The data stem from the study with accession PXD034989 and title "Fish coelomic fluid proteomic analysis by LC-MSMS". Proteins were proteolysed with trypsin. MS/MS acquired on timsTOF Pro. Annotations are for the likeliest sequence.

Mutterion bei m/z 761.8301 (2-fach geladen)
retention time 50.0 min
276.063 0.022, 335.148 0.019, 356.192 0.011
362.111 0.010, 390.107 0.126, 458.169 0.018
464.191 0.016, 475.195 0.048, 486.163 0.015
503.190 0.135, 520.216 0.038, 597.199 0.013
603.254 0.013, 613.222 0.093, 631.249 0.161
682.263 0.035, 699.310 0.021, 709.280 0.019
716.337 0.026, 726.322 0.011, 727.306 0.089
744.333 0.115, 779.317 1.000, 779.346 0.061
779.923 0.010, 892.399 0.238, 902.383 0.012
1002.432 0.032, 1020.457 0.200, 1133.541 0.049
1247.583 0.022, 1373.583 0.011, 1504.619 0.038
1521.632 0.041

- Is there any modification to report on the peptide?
  Yes, modified as follows: carbamidomethylation on C1 and carbamidomethylation on C11.

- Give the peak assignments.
  779.317	y6
892.399	y7
1020.457	y8
631.249	b5
503.190	b4
390.107	b3
744.333	b6
727.306	b6-NH3
1133.541	y9
475.195	a4
682.263	y5
716.337	a6
276.063	b2
1247.583	y10
335.148	y2
464.191	y3
486.163	b4-NH3
603.254	a5
726.322	b6-H2O
356.192	internal NLQ
362.111	a3

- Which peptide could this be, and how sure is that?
  C[+57.0215]DNLQIPSMEC[+57.0215]R
Certainty: secure, 99%

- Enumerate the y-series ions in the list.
  y2, y3, y5, y6, y7, y8, y9 and y10.

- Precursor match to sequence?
  Theoretical m/z 761.8260; mass error +5.4 ppm.